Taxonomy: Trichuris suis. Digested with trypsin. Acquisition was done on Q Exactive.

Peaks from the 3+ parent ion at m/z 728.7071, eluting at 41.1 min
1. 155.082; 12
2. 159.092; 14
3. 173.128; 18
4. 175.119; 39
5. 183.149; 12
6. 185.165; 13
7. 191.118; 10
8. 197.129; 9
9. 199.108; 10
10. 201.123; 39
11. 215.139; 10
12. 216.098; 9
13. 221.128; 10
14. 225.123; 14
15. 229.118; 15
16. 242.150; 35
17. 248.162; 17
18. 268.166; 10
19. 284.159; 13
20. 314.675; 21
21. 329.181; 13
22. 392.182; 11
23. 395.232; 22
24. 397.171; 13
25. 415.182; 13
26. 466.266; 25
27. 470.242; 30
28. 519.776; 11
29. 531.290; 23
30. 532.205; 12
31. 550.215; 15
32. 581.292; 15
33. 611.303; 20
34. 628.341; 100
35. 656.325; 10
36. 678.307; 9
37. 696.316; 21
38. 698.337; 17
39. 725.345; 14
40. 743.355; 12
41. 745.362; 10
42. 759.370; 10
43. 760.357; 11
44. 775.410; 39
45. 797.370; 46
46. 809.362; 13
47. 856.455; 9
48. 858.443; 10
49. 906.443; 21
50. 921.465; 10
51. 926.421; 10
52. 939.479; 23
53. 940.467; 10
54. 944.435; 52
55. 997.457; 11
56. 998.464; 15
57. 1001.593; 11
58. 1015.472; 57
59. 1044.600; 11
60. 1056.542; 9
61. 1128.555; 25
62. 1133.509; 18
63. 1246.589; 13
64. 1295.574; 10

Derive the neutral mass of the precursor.
From (m/z − 1.00728) × 3 we get 2183.099 Da.

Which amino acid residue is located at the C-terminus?
It is lysine (K).

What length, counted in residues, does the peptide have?
A total of 20 residues.

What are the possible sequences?
LQSPTESLTVIAFTDDAFTK
Certainty: 99%

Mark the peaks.
248.16  y2
395.23  y3
466.27  y4
581.29  y5
696.32  y6
797.37  y7
944.44  y8
1015.47  y9
1128.56  y10
242.15  b2
329.18  b3
656.33  b6
743.36  b7
678.31  y6-H2O
926.42  y8-H2O
997.46  y9-H2O
225.12  b2-NH3
725.35  b7-H2O
939.48  b9-H2O
940.47  b9-NH3
415.18  int(SPTE)
Likely also present: DLYANTVLSGGSTMFPGIADR, charge 3, m/z 729.02; its peaks: y1 175.12, b2 229.12, b3 392.18, y5 531.29, y6 628.34, y7 775.41